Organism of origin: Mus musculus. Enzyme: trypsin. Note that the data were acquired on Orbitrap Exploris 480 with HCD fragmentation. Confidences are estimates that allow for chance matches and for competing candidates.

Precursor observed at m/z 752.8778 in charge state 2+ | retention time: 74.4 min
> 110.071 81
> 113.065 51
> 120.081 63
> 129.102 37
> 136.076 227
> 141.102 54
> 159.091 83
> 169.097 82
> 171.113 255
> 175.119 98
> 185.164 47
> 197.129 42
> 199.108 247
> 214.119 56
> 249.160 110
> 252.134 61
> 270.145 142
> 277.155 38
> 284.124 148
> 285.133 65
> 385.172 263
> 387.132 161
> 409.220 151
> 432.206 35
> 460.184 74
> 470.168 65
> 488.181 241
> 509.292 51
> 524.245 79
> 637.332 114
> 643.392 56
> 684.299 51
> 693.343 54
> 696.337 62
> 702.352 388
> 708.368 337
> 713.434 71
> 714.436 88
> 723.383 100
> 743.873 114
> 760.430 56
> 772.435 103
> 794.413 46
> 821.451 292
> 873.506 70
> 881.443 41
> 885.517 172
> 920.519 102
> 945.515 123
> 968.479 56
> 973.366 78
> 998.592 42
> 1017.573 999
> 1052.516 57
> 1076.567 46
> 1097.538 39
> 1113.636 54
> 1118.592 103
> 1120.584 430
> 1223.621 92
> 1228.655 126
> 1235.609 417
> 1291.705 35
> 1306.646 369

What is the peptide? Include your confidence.
TPADCPVIAIDSFR
Certainty: 99%

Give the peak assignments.
1017.573	y9
1120.584	y10
1235.609	y11
702.352	y13 2+
1306.646	y12
708.368	y6
821.451	y7
385.172	b4
171.113	a2
199.108	b2
488.181	b5
387.132	internal PADC
409.220	y3
284.124	internal PAD
270.145	b3
637.332	y5
743.873	precursor-H2O 2+
920.519	y8
175.119	y1
169.097	internal PA
524.245	y4
460.184	a5
470.168	b5-H2O
120.081	F immonium
252.134	b3-H2O
693.343	y13-H2O 2+
141.102	internal PA-CO
509.292	y9 2+
684.299	b7
197.129	internal PV